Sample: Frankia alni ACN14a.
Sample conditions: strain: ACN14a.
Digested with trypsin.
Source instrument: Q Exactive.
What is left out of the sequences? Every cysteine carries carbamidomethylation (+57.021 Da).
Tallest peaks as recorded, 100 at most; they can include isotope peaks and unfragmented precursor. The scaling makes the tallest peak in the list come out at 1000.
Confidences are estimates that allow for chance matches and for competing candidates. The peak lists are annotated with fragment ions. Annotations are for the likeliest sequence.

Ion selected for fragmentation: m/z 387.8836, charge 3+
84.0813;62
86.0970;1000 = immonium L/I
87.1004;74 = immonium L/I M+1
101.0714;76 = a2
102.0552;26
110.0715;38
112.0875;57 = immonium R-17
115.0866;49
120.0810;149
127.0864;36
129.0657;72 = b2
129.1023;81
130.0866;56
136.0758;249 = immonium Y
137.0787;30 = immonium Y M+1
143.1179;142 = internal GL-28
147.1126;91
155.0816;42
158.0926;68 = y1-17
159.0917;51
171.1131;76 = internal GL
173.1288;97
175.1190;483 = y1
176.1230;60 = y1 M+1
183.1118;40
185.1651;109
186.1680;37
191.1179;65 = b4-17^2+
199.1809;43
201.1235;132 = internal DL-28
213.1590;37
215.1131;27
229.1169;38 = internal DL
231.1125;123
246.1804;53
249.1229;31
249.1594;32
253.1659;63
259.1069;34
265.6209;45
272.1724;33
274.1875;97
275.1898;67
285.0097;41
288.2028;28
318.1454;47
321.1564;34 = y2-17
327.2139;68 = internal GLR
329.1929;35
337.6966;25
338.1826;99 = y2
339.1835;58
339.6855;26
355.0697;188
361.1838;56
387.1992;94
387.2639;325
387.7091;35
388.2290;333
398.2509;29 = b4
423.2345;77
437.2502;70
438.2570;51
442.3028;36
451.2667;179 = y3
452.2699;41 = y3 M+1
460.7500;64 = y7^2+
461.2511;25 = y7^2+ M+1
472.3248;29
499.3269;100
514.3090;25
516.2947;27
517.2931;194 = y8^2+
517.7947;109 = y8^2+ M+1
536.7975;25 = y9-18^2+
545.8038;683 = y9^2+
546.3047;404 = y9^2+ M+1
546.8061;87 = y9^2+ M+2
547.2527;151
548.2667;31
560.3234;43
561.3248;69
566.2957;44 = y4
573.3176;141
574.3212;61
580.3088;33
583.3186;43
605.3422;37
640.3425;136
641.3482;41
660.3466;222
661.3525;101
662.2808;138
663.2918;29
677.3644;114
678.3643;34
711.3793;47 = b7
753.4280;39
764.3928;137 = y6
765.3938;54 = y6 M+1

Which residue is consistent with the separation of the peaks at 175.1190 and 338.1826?
Subtraction gives 163.0636, which matches the residue mass of tyrosine (Y) (163.0633).

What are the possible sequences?
1) AGLRPTDLYR, probability 0.99

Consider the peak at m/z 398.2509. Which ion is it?
The identity of the m/z 398.2509 peak is b4: the first 4 residues (AGLR), charge 1+.

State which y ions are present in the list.
y1, y2, y3, y4, y6, y7, y8 and y9.